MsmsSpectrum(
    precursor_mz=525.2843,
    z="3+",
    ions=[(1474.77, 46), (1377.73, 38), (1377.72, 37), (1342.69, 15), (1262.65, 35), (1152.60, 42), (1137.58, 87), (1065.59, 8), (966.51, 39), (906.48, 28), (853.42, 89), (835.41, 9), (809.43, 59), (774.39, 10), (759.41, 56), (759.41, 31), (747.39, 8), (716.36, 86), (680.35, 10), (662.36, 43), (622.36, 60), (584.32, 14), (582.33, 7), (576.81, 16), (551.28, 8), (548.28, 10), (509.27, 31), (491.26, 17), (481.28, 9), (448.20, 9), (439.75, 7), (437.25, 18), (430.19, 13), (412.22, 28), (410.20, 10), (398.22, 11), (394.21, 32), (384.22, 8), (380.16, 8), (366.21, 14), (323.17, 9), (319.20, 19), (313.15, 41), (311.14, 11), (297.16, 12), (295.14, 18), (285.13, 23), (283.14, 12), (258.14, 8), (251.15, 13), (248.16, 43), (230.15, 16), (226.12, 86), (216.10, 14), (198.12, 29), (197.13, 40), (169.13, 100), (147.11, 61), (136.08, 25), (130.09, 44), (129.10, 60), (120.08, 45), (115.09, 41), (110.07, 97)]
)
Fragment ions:
147.11	y1+ +K
248.16	y2+ +T
319.20	y3+ +A
716.36	y6+ +FYS
853.42	y7+ +H
966.51	y8+ +I
1152.60	y10+ +SV
576.81	y10++
1377.72	y12+ +PQ
1474.77	y13+ +P
197.13	b2+ +VP
509.27	b5+ +PQS
129.10	y1-H2O+
130.09	y1-NH3+
230.15	y2-H2O+
551.28	y5-H2O+
835.41	y7-H2O+
1262.65	y11-H2O+
680.35	y12-H2O++
491.26	b5-H2O+
169.13	a2+
481.28	a5+
198.12	int. PQ-CO
216.10	int. QS
226.12	int. PQ
251.15	int. IH
283.14	int. FY-CO
285.13	int. HF
295.14	int. PQS-H2O
311.14	int. FY
313.15	int. PQS
323.17	int. PPQ
398.22	int. IHF
410.20	int. PPQS
412.22	int. PQSV
437.25	int. SVIH
448.20	int. HFY
622.36	int. PPQSVI
662.36	int. PQSVIH
110.07	H immonium
120.08	F immonium
136.08	Y immonium
Top hit: VPPQSVIHFYSATK
Reliability: confident, 99%
Competing matches: -
PTMs: none | Molecular formula: C74H112N18O20 | Precursor error: +0.7 ppm | Explained intensity: 74% | Bonds covered: 10 of 13 | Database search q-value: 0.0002 | From protein: Dehydrogenase/reductase SDR family member 11 (Dhrs11, Q3U0B3) | Location: 157-170 | Organism: Mus musculus | Neutral mass: 1572.831 Da

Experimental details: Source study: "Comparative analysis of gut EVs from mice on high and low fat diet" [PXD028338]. The sample comes from Mus musculus. Recorded for this sample: material: small intestine-derived extracellular vesicles; treatment: high-fat diet; extract: ultracentrifugation and sucrose cushion EV pellet. Digestion enzyme: trypsin. Measured on Q Exactive HF.